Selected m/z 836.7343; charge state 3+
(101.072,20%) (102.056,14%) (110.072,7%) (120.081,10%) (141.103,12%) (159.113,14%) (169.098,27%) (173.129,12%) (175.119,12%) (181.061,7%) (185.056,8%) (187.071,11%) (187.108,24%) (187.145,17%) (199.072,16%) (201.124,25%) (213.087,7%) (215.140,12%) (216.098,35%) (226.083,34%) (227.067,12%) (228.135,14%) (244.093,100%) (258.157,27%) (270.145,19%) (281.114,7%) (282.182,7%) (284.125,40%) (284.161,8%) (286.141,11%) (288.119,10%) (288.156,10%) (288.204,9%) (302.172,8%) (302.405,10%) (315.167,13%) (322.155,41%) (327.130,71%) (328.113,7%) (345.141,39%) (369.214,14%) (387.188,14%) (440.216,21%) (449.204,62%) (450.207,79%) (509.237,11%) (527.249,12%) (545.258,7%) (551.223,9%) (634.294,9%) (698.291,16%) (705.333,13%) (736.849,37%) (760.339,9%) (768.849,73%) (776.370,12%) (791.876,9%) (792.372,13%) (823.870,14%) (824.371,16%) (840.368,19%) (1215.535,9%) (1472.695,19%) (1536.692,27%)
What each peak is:
175.119: y(1)+
322.155: y(2)+
551.223: y(4)+
698.291: y(5)+
840.368: y(7)+
1536.692: y(13)+
768.849: y(13)++
244.093: b(2)+
345.141: b(3)+
545.258: b(5)+
258.157: y(2)-CH4SO+
634.294: y(5)-CH4SO+
705.333: y(6)-CH4SO+
776.370: y(7)-CH4SO+
1472.695: y(13)-CH4SO+
736.849: y(13)-CH4SO++
760.339: y(13)-NH3++
823.870: y(14)-H2O++
824.371: y(14)-NH3++
226.083: b(2)-H2O+
227.067: b(2)-NH3+
327.130: b(3)-H2O+
328.113: b(3)-NH3+
440.216: b(4)-H2O+
527.249: b(5)-H2O+
216.098: a(2)+
159.113: internal SV-CO
169.098: internal SV-H2O
173.129: internal LS-CO
187.071: internal GE
187.108: internal SV
187.145: internal TL-CO
201.124: internal LS
215.140: internal TL
228.135: internal VQ
270.145: internal SIS-H2O
284.125: internal PGE
284.161: internal TLS-H2O
288.156: internal SIS
302.172: internal TLS
315.167: internal SVQ
101.072: imm Q
102.056: imm E
120.081: imm F
Plausible peptides:
  NETLSISVQPGEGNK(+114.04)AAFNDM(+15.99)R	strong
Error: +4.0 ppm; Explained intensity: 75%; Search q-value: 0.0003; Taxon: Homo sapiens

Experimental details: organism=Homo sapiens. The study develops a data-independent acquisition workflow for antibody-enriched diGly (ubiquitin remnant) peptides and applies it to TNF signaling and the circadian ubiquitinome in human cell lines. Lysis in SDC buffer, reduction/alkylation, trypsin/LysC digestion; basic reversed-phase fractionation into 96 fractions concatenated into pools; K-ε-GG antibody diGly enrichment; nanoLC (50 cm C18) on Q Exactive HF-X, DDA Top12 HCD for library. Sample conditions: strain: U2OS; material: cells; treatment: MG132 (proteasome inhibitor); dose: 10 µM; time: 4 h; medium: DMEM with 10% fetal bovine serum; extract: diGly (K-ε-GG) antibody enrichment; fraction: pool P2. Proteolytic enzyme: trypsin. The method of fragmentation was HCD.